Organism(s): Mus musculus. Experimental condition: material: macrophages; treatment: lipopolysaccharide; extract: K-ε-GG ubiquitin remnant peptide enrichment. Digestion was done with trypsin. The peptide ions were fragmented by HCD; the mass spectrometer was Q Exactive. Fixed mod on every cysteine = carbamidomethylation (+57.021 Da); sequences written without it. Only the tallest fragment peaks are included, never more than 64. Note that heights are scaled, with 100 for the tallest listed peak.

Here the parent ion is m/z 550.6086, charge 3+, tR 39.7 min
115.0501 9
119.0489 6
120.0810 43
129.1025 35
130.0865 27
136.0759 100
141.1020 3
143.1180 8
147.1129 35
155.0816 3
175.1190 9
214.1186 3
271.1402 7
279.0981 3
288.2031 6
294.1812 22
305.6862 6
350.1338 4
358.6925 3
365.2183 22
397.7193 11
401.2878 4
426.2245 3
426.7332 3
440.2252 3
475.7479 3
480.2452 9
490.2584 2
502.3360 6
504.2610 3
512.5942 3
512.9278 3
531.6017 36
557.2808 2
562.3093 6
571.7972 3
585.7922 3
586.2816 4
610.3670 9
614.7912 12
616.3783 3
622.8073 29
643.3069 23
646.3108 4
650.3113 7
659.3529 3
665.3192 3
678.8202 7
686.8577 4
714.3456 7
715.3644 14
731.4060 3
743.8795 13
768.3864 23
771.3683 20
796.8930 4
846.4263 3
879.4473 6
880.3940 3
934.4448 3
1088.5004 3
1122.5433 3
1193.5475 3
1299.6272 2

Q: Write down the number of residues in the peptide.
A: 13 residues long.

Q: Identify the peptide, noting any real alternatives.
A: YK(+114.04)RPGYGAYDAFK (prob. 99%)

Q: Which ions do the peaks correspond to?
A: 120.0810 (imm F); 129.1025 (y1-H2O+); 130.0865 (y1-NH3+); 136.0759 (imm Y); 147.1129 (y1+); 155.0816 (int. PG); 279.0981 (int. YD); 294.1812 (y2+); 350.1338 (int. AYD); 358.6925 (b5++); 365.2183 (y3+); 440.2252 (b6++); 480.2452 (y4+); 504.2610 (b8++); 562.3093 (b3+); 585.7922 (b9++); 622.8073 (y11++); 643.3069 (y5+); 678.8202 (b11++); 714.3456 (y6+); 743.8795 (y12++); 771.3683 (y7+); 879.4473 (b6+); 1088.5004 (y10+)